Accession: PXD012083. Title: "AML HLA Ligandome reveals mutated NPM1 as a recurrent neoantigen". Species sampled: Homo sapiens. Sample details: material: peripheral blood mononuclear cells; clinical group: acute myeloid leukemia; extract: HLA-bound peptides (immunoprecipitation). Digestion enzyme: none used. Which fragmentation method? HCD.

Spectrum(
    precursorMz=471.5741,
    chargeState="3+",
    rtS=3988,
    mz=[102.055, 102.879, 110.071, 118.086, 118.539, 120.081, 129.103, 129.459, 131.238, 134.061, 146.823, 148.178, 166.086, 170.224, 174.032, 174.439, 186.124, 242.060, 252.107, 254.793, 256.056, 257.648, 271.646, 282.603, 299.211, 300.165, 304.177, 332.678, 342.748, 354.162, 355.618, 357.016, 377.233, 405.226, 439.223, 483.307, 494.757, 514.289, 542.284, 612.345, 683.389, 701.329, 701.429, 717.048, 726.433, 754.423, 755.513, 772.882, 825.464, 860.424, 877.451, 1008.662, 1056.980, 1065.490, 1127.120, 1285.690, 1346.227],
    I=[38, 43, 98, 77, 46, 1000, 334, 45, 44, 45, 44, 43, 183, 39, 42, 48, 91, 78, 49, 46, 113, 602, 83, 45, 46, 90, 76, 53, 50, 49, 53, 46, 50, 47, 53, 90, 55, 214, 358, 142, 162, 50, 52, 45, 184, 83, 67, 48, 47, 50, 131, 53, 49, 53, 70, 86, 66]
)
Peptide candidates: {"FRTHFGGGKTTGF": "high, 99%"}
Mods: none | Formula: C65H93N19O17 | Calculated monoisotopic mass: 1411.6997 Da | Precursor mass error: +0.6 ppm | Matched intensity: 38% | Backbone bonds with an ion: 6 of 12 | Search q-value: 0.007 | Protein: Small ribosomal subunit protein eS24 (RPS24, P62847) | Observed mass: 1411.700 Da | Order not shown by the fragments: F1-R2, F5-G8, T10-G12
Matched peaks: H immonium 110.071, F immonium 120.081, y1 166.086, b4++ 271.646, internal GGGK 300.165, b2 304.177, a3 377.233, b3 405.226, b9++ 494.757, a4 514.289, b4 542.284, b8 860.424